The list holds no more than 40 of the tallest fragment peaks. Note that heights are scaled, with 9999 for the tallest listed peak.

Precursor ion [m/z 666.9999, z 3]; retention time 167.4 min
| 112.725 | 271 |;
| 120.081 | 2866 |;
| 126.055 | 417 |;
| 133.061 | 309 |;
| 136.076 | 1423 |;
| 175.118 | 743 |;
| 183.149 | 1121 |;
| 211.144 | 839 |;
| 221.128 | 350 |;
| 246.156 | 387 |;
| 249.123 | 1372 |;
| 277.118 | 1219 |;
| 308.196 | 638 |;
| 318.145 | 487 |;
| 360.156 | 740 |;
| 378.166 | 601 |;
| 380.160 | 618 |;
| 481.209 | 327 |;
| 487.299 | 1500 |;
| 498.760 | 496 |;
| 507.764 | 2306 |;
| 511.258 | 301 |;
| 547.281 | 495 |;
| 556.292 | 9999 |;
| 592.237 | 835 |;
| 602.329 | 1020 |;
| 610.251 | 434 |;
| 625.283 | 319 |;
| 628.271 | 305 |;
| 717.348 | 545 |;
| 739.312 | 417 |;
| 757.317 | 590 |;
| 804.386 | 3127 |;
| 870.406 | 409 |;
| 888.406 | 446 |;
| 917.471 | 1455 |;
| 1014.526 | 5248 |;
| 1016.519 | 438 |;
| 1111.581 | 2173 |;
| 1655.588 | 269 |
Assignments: {"175.118": "y1", "246.156": "y2", "487.299": "y4", "602.329": "y5", "717.348": "y6", "804.386": "y7", "917.471": "y8", "1014.526": "y9", "507.764": "y9^2", "1111.581": "y10", "556.292": "y10^2", "277.118": "b2", "378.166": "b3", "888.406": "b7", "498.760": "y9-H2O^2", "547.281": "y10-H2O^2", "360.156": "b3-H2O", "757.317": "b6-H2O", "870.406": "b7-H2O", "249.123": "a2", "183.149": "internal LP-CO", "211.144": "internal LP", "308.196": "internal LPP", "511.258": "internal FSYL", "625.283": "internal PPLSDD", "120.081": "Imm-F", "136.076": "Imm-Y"}
Proposed sequence: FETFSYLPPLSDDQIAR
ID confidence: almost certain, 99%
Also possible: none close
Modified residues: none; Elemental formula: C92H135N21O29; Calculated mass: 1997.9735 Da; Mass error: +2.2 ppm; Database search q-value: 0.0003; Observed mass: 1997.978 Da

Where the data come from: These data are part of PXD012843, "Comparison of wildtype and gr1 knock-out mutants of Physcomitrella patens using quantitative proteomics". Taxon: Physcomitrium patens. Sample conditions: material: protonema; treatment: high light; time: 1 h; mixed genotypes: wild type background (plastid roGFP2 sensor line) and gr1 knockout. Protease used: trypsin. Fragmentation: HCD; instrument: Q Exactive.